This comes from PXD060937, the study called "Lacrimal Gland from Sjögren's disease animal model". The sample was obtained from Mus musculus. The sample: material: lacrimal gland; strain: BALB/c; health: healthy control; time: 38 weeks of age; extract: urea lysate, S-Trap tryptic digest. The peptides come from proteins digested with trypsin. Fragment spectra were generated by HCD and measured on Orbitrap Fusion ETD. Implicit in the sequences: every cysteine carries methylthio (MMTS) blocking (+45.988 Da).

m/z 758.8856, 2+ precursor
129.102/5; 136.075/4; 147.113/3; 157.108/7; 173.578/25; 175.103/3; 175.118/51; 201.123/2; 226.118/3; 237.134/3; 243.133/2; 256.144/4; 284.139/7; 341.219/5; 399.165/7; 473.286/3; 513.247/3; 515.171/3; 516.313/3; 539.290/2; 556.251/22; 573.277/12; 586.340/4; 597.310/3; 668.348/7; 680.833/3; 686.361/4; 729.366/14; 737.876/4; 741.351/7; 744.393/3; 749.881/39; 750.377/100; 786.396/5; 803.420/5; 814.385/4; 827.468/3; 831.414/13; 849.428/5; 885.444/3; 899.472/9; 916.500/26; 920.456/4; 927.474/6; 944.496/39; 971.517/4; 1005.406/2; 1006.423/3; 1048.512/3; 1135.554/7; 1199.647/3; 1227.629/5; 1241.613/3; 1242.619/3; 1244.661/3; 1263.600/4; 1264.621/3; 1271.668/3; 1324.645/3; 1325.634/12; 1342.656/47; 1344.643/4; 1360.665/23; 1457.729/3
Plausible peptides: {"RPQSQAYIPWDR": "99%"}
Elemental formula: C68H101N21O19 | Precursor error: -1.1 ppm | Share of listed intensity explained: 77% | From protein: Histo-blood group ABO system transferase (Abo, P38649) | Taxon: Mus musculus | Neutral mass: 1515.757 Da | Order not shown by the fragments: P9-W10
Annotated peaks:
y1 175.12
y4 573.28
y5 686.36
y6 849.43
y7 920.46
y8 1048.51
y9 1135.55
y10 1263.60
y11 1360.67
y11^2 680.83
b5 597.31
b6 668.35
b7 831.41
b8 944.50
b10 1227.63
b11 1342.66
y1-18 157.11
y4-17 556.25
b2-17 237.13
b7-17 814.39
b8-17 927.47
b11-18 1324.65
b11-17 1325.63
a7 803.42
a8 916.50
parent-18^2 749.88
parent-17^2 750.38
int(PQ) 226.12
int(PW-28) 256.14
int(PW) 284.14
int(PWD) 399.17
immonium Y 136.08